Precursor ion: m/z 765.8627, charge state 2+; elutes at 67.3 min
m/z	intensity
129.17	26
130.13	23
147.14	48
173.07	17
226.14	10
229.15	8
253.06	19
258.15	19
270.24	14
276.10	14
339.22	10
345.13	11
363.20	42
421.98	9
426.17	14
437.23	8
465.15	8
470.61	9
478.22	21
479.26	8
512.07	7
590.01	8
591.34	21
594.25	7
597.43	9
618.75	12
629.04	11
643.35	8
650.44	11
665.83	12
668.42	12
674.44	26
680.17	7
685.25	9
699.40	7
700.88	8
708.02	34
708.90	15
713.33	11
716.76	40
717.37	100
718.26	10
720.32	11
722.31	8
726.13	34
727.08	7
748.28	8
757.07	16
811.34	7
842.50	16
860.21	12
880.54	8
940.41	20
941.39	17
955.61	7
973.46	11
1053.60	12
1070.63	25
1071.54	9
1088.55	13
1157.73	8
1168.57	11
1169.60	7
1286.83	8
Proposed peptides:
1) IRS(ph)SSSLELDSEK (prob. 0.70)
2) IRSS(ph)SSLELDSEK (prob. 0.15)
3) IRSSS(ph)SLELDSEK (prob. 0.10)
Neutral mass: 1529.711 Da
Annotated peaks (best match):
129.17	26	y1-18
130.13	23	?
147.14	48	y1
173.07	17	?
226.14	10	?
229.15	8	?
253.06	19	?
258.15	19	y2-18
270.24	14	b2
276.10	14	y2
339.22	10	b3-98
345.13	11	y3-18
363.20	42	y3
421.98	9	b8-98^2
426.17	14	b4-98
437.23	8	b3
465.15	8	?
470.61	9	?
478.22	21	y4
479.26	8	y4 isotope
512.07	7	?
590.01	8	?
591.34	21	y5
594.25	7	b5-17
597.43	9	?
618.75	12	?
629.04	11	?
643.35	8	?
650.44	11	?
665.83	12	?
668.42	12	?
674.44	26	?
680.17	7	b6-18
685.25	9	?
699.40	7	?
700.88	8	?
708.02	34	?
708.90	15	?
713.33	11	b7-98
716.76	40	?
717.37	100	parent-98^2
718.26	10	?
720.32	11	y6
722.31	8	?
726.13	34	?
727.08	7	?
748.28	8	?
757.07	16	parent-18^2
811.34	7	b7
842.50	16	b8-98
860.21	12	?
880.54	8	?
940.41	20	b8
941.39	17	?
955.61	7	b9-98
973.46	11	?
1053.60	12	b9
1070.63	25	b10-98
1071.54	9	b10-98 isotope
1088.55	13	?
1157.73	8	b11-98
1168.57	11	b10
1169.60	7	b10 isotope
1286.83	8	?

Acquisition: Origin (species): Saccharomyces cerevisiae. Protease for the digest: trypsin. For these measurements the instrument was Orbitrap Fusion Lumos. Expect fragment mass errors of up to 0.5 m/z.